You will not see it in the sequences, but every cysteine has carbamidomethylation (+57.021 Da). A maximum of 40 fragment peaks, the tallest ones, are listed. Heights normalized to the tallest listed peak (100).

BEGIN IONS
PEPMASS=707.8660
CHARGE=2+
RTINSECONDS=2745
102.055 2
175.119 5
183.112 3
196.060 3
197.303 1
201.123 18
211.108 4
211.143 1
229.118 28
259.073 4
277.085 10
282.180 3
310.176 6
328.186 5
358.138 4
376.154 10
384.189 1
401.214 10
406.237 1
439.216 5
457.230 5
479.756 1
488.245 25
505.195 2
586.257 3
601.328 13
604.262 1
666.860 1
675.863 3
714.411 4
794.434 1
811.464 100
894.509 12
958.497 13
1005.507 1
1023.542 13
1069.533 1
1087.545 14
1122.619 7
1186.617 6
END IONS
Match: EVVEM(+15.99)PLLSPER - 0.99
Monoisotopic mass: 1413.7174 Da; Cleavages seen: 9 of 11; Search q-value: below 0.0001; Observed mass: 1413.717 Da; Stretches of unproven order: E1-V2, P10-E11
Matched peaks: {"175.119": "y(1)", "401.214": "y(3)", "488.245": "y(4)", "601.328": "y(5)", "714.411": "y(6)", "811.464": "y(7)", "406.237": "y(7)^2", "958.497": "y(8)", "479.756": "y(8)^2", "1087.545": "y(9)", "1186.617": "y(10)", "229.118": "b(2)", "328.186": "b(3)", "457.230": "b(4)", "604.262": "b(5)", "384.189": "y(3)-NH3", "794.434": "y(7)-NH3", "1023.542": "y(9)-CH4SO", "1069.533": "y(9)-H2O", "1122.619": "y(10)-CH4SO", "211.108": "b(2)-H2O", "310.176": "b(3)-H2O", "439.216": "b(4)-H2O", "586.257": "b(5)-H2O", "102.055": "a(1)", "201.123": "a(2)", "675.863": "parent-CH4SO^2", "211.143": "int. PL", "259.073": "int. EM(+15.99)-H2O", "277.085": "int. EM(+15.99)", "376.154": "int. VEM(+15.99)"}

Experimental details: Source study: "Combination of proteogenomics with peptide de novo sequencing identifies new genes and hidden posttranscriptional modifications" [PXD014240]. This sample is of Sordaria macrospora origin. The sample: strain: R19027 (wild type); genotype: wild type; genome: PRJNA391581; material: mycelium; time: 7 days; medium: BMM liquid medium; method: trypsin digestion, pH 8. The proteins had been digested by trypsin.